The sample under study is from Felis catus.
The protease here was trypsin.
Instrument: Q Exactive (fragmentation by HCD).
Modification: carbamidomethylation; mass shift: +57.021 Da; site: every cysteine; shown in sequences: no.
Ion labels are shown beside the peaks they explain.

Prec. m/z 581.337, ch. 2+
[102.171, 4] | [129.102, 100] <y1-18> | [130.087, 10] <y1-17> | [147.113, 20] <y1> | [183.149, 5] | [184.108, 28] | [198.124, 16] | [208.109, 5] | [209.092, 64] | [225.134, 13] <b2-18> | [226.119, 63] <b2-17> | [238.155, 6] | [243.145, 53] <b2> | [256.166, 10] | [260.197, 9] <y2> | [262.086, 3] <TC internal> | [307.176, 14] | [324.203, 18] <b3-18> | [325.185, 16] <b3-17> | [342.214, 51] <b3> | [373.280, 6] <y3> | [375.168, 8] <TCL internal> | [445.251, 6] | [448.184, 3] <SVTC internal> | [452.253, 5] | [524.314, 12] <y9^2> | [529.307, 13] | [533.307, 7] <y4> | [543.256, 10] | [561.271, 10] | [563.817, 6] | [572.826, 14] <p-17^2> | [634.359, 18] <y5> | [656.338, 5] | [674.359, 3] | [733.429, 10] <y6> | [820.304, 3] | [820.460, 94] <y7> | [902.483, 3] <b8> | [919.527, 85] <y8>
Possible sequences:
1. NKVSVTCLIK 99%
Bonds covered: 9 of 9 | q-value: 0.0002 | Observed mass: 1160.659 Da | Residues whose order the peaks leave open: none